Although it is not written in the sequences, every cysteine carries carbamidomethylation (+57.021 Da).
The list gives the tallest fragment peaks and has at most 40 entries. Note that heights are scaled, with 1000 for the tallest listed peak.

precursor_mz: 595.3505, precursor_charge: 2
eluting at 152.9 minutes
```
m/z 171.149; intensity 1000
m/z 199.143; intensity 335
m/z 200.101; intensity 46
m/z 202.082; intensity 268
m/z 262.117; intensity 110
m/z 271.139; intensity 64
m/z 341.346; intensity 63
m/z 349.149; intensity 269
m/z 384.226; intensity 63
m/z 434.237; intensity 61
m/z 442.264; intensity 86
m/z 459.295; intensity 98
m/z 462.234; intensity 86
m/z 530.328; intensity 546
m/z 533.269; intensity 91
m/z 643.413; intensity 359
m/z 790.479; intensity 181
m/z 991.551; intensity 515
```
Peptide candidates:
- VVSNFIAQALK - very high
Monoisotopic mass: 1188.6867 Da
Error: -0.2 ppm
Matched intensity: 95%
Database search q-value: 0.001
Precursor neutral mass: 1188.686 Da
Matched peaks:
171.149 → a2
199.143 → b2
200.101 → internal AQ
202.082 → internal SN
262.117 → internal NF
271.139 → internal AQA
349.149 → internal SNF
384.226 → internal IAQA
442.264 → y4-NH3
459.295 → y4
462.234 → internal SNFI
530.328 → y5
643.413 → y6
790.479 → y7
991.551 → y9

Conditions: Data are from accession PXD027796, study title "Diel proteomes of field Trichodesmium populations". Experimental condition: organism: Trichodesmium; material: colonies of mixed morphology; setting: open ocean surface, subtropical Atlantic; extract: SDS protein extract, tryptic digest. enzyme=trypsin. Measurements were performed with Q Exactive HF as the instrument.